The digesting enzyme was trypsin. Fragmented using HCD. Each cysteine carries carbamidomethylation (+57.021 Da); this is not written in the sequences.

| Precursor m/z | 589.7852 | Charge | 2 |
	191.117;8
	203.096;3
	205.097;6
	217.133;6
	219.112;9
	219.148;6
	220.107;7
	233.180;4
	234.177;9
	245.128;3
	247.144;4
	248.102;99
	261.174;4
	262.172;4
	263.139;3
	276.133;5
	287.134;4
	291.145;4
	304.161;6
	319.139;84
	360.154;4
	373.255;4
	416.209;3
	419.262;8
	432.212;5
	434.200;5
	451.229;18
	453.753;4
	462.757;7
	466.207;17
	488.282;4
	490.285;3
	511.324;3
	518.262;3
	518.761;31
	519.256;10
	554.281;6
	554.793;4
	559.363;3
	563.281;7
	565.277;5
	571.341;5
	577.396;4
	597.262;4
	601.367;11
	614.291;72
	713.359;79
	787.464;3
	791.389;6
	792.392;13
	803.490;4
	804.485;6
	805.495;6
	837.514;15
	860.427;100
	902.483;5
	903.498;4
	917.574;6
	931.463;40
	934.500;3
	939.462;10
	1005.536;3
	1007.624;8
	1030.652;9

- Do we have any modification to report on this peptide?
  Yes, list carbamylation on the N-terminus.

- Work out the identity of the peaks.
  304.161 -> y2+ +ER, 451.229 -> y3+ +F, 614.291 -> y4+ +Y, 713.359 -> y5+ +V, 860.427 -> y6+ +F, 931.463 -> y7+ +A, 248.102 -> b2+ +(carb)-GF, 319.139 -> b3+ +A, 466.207 -> b4+ +F, 565.277 -> b5+ +V, 287.134 -> y2-NH3+, 434.200 -> y3-NH3+, 597.262 -> y4-NH3+, 220.107 -> a2+, 291.145 -> a3+, 191.117 -> internal FA-CO, 219.112 -> internal FA, 219.148 -> internal FV-CO, 247.144 -> internal FV, 263.139 -> internal VY

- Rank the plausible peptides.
  (carb)-GFAFVYFER
Match confidence: 99%
Another precursor seems to contribute: YTEGAELVDSVLDVVR, 3+, precursor 588.97. Ions: 373.255 -> y3+, 488.282 -> y4+, 601.367 -> y5+, 787.464 -> y7+